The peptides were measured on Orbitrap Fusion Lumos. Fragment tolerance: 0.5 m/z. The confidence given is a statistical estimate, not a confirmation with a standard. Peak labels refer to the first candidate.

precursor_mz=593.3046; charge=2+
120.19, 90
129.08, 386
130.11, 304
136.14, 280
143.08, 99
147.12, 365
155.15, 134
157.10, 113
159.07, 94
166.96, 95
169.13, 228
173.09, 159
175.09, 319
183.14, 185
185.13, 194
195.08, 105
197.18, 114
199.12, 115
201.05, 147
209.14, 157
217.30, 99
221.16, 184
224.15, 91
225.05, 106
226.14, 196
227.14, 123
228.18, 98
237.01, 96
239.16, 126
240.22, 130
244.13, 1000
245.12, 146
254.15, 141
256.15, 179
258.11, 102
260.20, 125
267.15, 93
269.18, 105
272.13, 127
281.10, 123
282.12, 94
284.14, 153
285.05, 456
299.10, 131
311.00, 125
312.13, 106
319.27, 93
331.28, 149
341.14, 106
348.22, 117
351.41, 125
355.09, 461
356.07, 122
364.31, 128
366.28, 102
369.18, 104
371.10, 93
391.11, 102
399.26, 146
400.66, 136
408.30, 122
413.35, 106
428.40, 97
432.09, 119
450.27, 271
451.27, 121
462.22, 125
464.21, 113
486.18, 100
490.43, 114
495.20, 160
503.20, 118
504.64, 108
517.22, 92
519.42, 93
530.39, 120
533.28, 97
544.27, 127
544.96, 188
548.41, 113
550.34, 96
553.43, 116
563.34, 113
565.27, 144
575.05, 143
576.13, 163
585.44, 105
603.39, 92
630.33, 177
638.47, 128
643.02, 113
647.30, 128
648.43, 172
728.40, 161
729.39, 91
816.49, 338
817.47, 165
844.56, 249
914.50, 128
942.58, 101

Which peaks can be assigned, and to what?
147.12  y1
244.13  y2
331.28  y3
565.27  y5
341.14  b3
942.58  b8
129.08  y1-18
226.14  y2-18
844.56  b8-98

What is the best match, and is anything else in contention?
QVLLS[+79.9663]HPSPK
Estimated confidence: highly likely, 85%
Other possibilities: VQLLS[+79.9663]HPSPK [less likely, 5%]
Two adjacent residues could be the other way round.